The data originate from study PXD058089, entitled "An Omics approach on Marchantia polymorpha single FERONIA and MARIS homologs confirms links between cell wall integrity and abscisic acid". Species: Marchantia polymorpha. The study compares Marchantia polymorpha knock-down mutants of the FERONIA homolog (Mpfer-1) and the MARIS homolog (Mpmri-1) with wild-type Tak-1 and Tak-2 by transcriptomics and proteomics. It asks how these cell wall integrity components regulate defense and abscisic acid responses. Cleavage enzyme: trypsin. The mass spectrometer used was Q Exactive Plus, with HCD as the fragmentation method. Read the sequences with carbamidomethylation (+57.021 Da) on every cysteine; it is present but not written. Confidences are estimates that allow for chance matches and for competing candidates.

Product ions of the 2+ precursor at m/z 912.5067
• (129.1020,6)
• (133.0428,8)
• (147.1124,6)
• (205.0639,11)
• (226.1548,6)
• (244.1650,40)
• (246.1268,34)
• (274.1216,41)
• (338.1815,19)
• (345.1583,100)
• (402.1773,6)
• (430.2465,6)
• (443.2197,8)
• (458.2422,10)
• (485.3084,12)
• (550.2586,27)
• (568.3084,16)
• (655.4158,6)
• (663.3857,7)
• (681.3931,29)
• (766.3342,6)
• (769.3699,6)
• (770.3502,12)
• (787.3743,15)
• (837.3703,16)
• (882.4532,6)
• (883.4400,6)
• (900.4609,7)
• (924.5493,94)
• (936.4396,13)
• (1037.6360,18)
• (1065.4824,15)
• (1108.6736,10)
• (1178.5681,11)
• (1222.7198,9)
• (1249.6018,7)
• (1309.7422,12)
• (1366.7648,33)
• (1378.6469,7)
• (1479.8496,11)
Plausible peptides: {"CLALGSNALPATGIGAIPK": "high"}
PTMs: only the fixed ones | Molecular formula: C80H138N22O24S | Theoretical neutral mass: 1822.9975 Da | Mass error: +0.7 ppm | Explained intensity: 72% | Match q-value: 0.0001 | Neutral mass: 1822.999 Da | Stretches of unproven order: C1-L2, P10-T12, G13-I14, G15-I17
Peak identities: 147.11 y1; 244.17 y2; 485.31 y5; 655.42 y7; 924.55 y10; 1037.64 y11; 1108.67 y12; 1222.72 y13; 1309.74 y14; 1366.76 y15; 1479.85 y16; 274.12 b2; 345.16 b3; 458.24 b4; 787.37 b8; 900.46 b9; 129.10 y1-H2O; 226.15 y2-H2O; 769.37 b8-H2O; 770.35 b8-NH3; 882.45 b9-H2O; 883.44 b9-NH3; 133.04 a1; 246.13 a2; 430.25 a4